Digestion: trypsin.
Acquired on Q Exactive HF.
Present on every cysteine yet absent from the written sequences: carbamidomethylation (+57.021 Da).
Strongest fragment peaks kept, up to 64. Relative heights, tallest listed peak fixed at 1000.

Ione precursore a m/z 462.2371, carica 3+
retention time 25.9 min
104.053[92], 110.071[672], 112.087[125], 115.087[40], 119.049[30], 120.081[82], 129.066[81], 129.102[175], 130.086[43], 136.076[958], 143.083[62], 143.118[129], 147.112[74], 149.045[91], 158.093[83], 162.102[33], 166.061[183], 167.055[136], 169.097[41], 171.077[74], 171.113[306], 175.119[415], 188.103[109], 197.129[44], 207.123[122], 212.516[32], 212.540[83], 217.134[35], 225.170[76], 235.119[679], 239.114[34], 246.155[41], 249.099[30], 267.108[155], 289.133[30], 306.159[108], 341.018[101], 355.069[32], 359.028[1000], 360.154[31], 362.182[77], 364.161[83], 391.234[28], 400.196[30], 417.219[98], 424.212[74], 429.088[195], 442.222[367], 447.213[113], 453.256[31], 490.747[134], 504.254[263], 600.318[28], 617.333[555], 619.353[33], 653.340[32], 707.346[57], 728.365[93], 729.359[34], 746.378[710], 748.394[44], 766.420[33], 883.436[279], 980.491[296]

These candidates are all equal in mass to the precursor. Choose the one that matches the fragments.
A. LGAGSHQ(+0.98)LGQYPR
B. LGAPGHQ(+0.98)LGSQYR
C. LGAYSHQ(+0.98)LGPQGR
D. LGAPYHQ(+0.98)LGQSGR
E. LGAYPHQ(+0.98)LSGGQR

Candidate E: LGAYPHQ(+0.98)LSGGQR. b and y ions with a match: 2 for A, 2 for B, 4 for C, 7 for D and 10 for E.

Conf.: 0.99
Labelled peaks: 136.076: immonium Y, 746.378: y7, 235.119: internal PH, 110.071: immonium H, 617.333: y6, 175.119: y1, 442.222: y8++, 171.113: b2, 980.491: y9, 883.436: y8, 504.254: y5, 267.108: internal HQ(+0.98), 490.747: y9++, 143.118: a2, 112.087: immonium R-NH3, 207.123: internal PH-CO, 417.219: y4, 728.365: y7-H2O, 158.093: y1-NH3, 364.161: internal PHQ(+0.98), 129.066: internal GA, 239.114: internal HQ(+0.98)-CO, 400.196: y4-NH3